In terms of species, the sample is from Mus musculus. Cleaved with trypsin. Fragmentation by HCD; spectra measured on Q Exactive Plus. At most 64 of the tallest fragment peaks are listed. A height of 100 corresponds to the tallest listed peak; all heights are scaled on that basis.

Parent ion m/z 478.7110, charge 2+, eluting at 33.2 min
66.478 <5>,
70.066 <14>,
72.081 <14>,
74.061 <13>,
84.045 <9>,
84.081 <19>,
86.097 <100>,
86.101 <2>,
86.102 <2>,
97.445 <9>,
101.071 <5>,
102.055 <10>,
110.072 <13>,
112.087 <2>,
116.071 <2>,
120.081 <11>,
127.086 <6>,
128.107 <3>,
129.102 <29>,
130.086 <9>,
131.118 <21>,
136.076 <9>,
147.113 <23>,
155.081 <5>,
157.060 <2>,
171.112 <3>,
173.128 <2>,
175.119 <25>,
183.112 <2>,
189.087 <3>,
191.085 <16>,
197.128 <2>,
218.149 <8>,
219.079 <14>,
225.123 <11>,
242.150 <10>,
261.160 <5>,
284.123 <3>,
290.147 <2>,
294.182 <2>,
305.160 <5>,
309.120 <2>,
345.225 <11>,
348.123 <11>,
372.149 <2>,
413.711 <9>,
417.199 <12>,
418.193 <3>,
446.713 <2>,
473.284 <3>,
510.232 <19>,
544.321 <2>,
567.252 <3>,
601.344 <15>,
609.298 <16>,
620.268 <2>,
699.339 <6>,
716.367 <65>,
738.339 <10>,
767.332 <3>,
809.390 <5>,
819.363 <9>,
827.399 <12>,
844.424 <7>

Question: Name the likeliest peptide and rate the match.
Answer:
1. M(ox)AEVGYDR: 99%

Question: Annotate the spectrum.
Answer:
  72.08 imm. V
  84.05 imm. E-H2O
  102.06 imm. E
  112.09 imm. R-NH3
  136.08 imm. Y
  155.08 b2-CH4SO
  175.12 y1
  191.09 a2
  219.08 b2
  284.12 b3-CH4SO
  290.15 y2
  348.12 b3
  446.71 precursor-CH4SO++
  510.23 y4
  609.30 y5
  738.34 y6
  809.39 y7

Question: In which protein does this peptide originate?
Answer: cGMP-dependent 3',5'-cyclic phosphodiesterase (Pde2a, Q922S4), residues 782 to 789; the same sequence is also encoded elsewhere (other genes: 1).

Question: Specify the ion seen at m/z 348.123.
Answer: m/z 348.123 represents b3, namely the first 3 residues (MAE), charge 1+.

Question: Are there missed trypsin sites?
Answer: It has none.